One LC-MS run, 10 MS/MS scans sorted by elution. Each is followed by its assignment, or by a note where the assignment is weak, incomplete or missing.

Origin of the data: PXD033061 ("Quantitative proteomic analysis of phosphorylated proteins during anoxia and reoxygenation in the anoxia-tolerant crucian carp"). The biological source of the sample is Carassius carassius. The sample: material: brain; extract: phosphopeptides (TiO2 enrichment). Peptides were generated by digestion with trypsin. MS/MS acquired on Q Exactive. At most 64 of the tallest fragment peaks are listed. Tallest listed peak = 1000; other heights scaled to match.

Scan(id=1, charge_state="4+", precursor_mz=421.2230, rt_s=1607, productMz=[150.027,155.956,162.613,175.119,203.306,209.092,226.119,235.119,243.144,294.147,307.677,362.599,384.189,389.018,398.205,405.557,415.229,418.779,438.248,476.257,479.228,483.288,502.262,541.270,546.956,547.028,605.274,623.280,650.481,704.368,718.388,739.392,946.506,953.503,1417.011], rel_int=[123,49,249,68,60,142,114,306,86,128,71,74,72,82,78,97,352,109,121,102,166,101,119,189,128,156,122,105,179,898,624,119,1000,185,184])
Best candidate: NKPHIQLDIGSGQM(+15.99)K
Probability correct: 90%
Could also be: n/a
Mods: oxidation on M14
Ions assigned:
294.147  y2
479.228  y4
623.280  y6
243.144  b2
946.506  b8
415.229  y4-CH4SO
502.262  y5-CH4SO
605.274  y6-H2O
226.119  b2-NH3
476.257  internal PHIQ
704.368  internal PHIQLD

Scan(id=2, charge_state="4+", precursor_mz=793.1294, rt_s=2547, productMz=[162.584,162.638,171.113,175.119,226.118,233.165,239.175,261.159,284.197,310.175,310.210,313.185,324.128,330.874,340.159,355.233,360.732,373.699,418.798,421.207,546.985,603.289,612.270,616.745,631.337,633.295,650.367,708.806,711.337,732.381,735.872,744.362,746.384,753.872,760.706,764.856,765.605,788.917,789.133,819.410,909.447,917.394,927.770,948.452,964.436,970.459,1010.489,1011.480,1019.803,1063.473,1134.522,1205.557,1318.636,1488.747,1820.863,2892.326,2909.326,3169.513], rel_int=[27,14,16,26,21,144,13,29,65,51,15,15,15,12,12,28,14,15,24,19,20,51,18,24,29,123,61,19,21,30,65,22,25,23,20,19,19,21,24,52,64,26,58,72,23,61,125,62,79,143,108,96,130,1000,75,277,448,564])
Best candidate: LFENEKESEDKEDKPQNVTYLGHEYK
Probability correct: 90%
Could also be: n/a
Mods: none
Ions assigned:
310.175  y2
746.384  y6
373.699  y6^2
909.447  y7
1010.489  y8
788.917  y13^2
1820.863  y15
760.706  y19^3
2909.326  y24
970.459  y24^3
764.856  y25^4
261.159  b2
633.295  b5
421.207  y3-H2O
2892.326  y24-NH3
744.362  b6-NH3
233.165  a2
3169.513  parent
324.128  internal GHE
340.159  internal PQN

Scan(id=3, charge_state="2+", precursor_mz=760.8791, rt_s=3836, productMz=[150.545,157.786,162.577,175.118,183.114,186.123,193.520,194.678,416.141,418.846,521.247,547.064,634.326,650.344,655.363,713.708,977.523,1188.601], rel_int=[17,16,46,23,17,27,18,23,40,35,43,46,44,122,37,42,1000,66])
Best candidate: DDQGKPFVLSC(+57.02)VR
Probability correct: 90%
Could also be: n/a
Mods: carbamidomethylation on C11
Ions assigned:
175.118  y1
521.247  y4
634.326  y5
977.523  y8
416.141  b4
186.123  internal GK

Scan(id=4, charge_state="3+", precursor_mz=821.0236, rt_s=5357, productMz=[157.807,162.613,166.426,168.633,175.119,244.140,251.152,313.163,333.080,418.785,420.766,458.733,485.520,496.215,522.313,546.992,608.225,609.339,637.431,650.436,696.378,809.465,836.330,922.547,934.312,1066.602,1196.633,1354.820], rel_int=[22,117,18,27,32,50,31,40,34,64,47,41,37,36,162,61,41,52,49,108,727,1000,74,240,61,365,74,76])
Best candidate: RSS(+79.97)AGS(+79.97)LDSNMEGSIISSPHIR
Probability correct: 80%
Could also be: RS(+79.97)SAGS(+79.97)LDSNMEGSIISSPHIR (confidence 15%)
Ions assigned for the leading candidate:
175.119  y1
522.313  y4
696.378  y6
809.465  y7
922.547  y8
1066.602  y10
244.140  b2
934.312  b8
313.163  b3-H3PO4
836.330  b8-H3PO4
251.152  internal HI

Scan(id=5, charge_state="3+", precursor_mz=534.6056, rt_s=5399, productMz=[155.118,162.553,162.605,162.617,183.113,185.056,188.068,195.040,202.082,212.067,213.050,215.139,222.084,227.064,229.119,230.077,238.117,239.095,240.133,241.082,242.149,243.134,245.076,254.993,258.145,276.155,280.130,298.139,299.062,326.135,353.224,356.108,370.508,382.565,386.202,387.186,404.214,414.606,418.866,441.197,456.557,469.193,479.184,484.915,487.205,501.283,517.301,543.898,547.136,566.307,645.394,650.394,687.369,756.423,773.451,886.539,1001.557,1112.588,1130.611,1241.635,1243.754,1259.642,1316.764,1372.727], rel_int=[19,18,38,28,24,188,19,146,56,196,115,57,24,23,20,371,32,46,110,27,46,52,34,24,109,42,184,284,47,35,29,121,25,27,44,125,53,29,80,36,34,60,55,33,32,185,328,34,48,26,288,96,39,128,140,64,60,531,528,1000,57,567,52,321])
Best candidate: DNIEEDLQKLQEK
Probability correct: 99%
Could also be: n/a
Mods: none
Ions assigned:
276.155  y2
404.214  y3
517.301  y4
645.394  y5
773.451  y6
886.539  y7
1001.557  y8
501.283  y8^2
1130.611  y9
1259.642  y10
1372.727  y11
230.077  b2
258.145  y2-H2O
386.202  y3-H2O
387.186  y3-NH3
756.423  y6-NH3
1112.588  y9-H2O
1241.635  y10-H2O
212.067  b2-H2O
213.050  b2-NH3
326.135  b3-NH3
202.082  a2
215.139  internal IE-CO
227.064  internal ED-H2O
229.119  internal DL
242.149  internal LQ
243.134  internal IE
245.076  internal ED
487.205  internal IEED

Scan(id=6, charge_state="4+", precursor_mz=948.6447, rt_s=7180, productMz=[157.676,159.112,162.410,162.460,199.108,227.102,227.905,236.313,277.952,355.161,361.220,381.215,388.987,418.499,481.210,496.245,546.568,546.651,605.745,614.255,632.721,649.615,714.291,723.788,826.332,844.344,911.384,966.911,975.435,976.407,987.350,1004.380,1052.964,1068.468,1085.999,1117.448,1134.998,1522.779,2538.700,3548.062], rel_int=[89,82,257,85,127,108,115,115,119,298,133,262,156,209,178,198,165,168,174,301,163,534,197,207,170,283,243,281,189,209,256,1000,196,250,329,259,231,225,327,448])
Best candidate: MPQQETEC(+57.02)PEQSLSVEC(+57.02)GQES(+79.97)PEHSFALDFSK
Probability correct: 35%
Could also be: MPQQETEC(+57.02)PEQSLSVEC(+57.02)GQESPEHS(+79.97)FALDFSK (confidence 20%)
Ions assigned for the leading candidate:
381.215  y3
496.245  y4
1117.448  y19^2
614.255  b5
844.344  b7
1004.380  b8
714.291  y12-NH3^2
975.435  y17-H3PO4^2
1068.468  y19-H3PO4^2
826.332  b7-H2O
987.350  b8-NH3
355.161  internal PEQ

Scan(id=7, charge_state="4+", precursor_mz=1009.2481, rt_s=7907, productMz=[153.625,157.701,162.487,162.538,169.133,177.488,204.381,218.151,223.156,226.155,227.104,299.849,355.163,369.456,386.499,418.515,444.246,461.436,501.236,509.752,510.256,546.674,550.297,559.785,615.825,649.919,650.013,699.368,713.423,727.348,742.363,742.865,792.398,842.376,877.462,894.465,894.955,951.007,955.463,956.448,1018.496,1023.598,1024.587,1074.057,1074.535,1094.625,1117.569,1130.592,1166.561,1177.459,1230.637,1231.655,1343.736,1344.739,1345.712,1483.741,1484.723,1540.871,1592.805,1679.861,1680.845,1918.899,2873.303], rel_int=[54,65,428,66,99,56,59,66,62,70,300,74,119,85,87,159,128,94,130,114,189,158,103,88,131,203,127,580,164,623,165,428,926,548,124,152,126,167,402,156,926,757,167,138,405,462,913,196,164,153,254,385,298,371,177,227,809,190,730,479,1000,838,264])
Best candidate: (-17.03)-QKDVKPKPTS(+79.97)IDDSTALDMLSSDFSAVAPVKPSAPEAK
Probability correct: 35%
Could also be: (-17.03)-QKDVKPKPTSIDDS(+79.97)TALDMLSSDFSAVAPVKPSAPEAK (confidence 25%); (-17.03)-QKDVKPKPT(+79.97)SIDDSTALDMLSSDFSAVAPVKPSAPEAK (confidence 20%); (-17.03)-QKDVKPKPTSIDDST(+79.97)ALDMLSSDFSAVAPVKPSAPEAK (confidence 10%)
Ions assigned for the leading candidate:
218.151  y2
444.246  y4
699.368  y7
1023.598  y10
1094.625  y11
894.465  y18^2
951.007  y19^2
1130.592  y22^2
355.163  b3
1018.496  b19-H3PO4^2

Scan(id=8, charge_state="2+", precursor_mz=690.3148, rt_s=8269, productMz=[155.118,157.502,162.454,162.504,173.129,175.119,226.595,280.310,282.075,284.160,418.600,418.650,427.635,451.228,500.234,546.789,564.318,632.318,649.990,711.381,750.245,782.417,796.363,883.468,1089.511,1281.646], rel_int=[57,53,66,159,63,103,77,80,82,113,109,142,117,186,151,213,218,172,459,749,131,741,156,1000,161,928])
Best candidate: S(+79.97)LTDTAFIFER
Probability correct: 65%
Could also be: SLT(+79.97)DTAFIFER (confidence 35%)
Ions assigned for the leading candidate:
175.119  y1
451.228  y3
564.318  y4
711.381  y5
782.417  y6
883.468  y7
284.160  b3-H3PO4
500.234  b5-H3PO4

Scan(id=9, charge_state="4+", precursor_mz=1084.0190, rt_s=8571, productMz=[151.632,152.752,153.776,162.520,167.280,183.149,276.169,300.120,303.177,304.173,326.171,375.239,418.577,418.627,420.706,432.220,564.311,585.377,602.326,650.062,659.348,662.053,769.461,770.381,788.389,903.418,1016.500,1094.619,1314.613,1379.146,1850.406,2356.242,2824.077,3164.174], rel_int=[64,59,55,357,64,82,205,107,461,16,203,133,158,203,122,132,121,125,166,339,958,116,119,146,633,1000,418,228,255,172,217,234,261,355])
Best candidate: FKVPLDPSPLPSDITPS(+79.97)LTIKEESEEEEELDEGGLEQR
Probability correct: 35%
Could also be: FKVPLDPSPLPSDITPSLTIKEES(+79.97)EEEEELDEGGLEQR (confidence 30%); FKVPLDPSPLPSDITPSLT(+79.97)IKEESEEEEELDEGGLEQR (confidence 15%); FKVPLDPSPLPSDIT(+79.97)PSLTIKEESEEEEELDEGGLEQR (confidence 5%)
Ions assigned for the leading candidate:
303.177  y2
432.220  y3
602.326  y5
659.348  y6
788.389  y7
903.418  y8
1016.500  y9
276.169  b2
375.239  b3
585.377  b5
1094.619  b10
770.381  y7-H2O
1314.613  y23-H3PO4^2
300.120  internal DPS
326.171  internal PLD

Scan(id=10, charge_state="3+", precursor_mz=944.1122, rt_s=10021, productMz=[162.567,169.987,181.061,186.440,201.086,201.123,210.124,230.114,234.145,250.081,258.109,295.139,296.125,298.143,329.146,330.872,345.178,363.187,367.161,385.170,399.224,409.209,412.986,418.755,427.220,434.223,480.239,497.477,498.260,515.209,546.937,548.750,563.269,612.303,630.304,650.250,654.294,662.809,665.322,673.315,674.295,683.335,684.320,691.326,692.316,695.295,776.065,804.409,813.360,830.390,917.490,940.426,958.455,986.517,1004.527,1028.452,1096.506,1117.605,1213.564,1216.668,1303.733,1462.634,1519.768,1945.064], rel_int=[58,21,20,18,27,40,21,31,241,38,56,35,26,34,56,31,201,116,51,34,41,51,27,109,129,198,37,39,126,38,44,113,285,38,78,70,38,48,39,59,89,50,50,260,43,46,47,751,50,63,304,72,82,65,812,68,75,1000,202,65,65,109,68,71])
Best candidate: QTTLADAEQSS(+79.97)VESSVISLLQEAESK
Probability correct: 65%
Could also be: QTTLADAEQSSVES(+79.97)SVISLLQEAESK (confidence 15%); QTTLADAEQSSVESS(+79.97)VISLLQEAESK (confidence 10%); QTTLADAEQS(+79.97)SVESSVISLLQEAESK (confidence 10%)
Ions assigned for the leading candidate:
234.145  y2
363.187  y3
434.223  y4
563.269  y5
691.326  y6
804.409  y7
917.490  y8
1004.527  y9
1117.605  y10
1216.668  y11
1303.733  y12
1519.768  y14
230.114  b2
630.304  b6
830.390  b8
958.455  b9
345.178  y3-H2O
673.315  y6-H2O
674.295  y6-NH3
986.517  y9-H2O
427.220  b4-NH3
498.260  b5-NH3
612.303  b6-H2O
683.335  b7-H2O
684.320  b7-NH3
813.360  b8-NH3
940.426  b9-H2O
1028.452  b10-NH3
1213.564  b12-H3PO4
201.086  internal AE
201.123  internal IS
258.109  internal EQ
329.146  internal AEQ